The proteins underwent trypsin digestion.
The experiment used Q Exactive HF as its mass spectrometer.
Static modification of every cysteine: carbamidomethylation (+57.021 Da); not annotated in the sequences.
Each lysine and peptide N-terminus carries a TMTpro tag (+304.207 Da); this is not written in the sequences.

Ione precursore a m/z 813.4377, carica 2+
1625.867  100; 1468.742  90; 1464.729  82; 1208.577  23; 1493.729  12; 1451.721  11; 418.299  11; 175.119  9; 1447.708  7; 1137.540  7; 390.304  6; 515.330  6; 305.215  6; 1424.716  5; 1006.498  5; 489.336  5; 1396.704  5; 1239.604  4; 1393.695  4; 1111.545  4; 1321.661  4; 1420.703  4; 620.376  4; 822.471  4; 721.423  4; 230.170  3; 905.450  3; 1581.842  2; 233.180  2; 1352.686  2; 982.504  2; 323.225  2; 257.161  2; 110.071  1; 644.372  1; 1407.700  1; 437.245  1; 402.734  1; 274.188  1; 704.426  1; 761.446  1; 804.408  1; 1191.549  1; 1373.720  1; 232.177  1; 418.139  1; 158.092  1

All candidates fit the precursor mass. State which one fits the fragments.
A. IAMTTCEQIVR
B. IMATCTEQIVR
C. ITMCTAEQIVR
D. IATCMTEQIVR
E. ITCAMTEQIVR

Best fit: A
Matches among the b and y ions: 18 for A, 14 for B, 10 for C, 12 for D and 10 for E.

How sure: high
What each peak is: y1-NH3 (158.092); y1 (175.119); y2-NH3 (257.161); y2 (274.188); intact tag (305.215); a1 (390.304); internal-CEQ (418.139); b1 (418.299); b2 (489.336); y4 (515.330); b3 (620.376); y5 (644.372); b4 (721.423); y6 (804.408); b5 (822.471); y7 (905.450); b6 (982.504); y8 (1006.498); b7 (1111.545); y9 (1137.540); y10-NH3 (1191.549); y10 (1208.577); b8 (1239.604); b9 (1352.686); precursor (1625.867)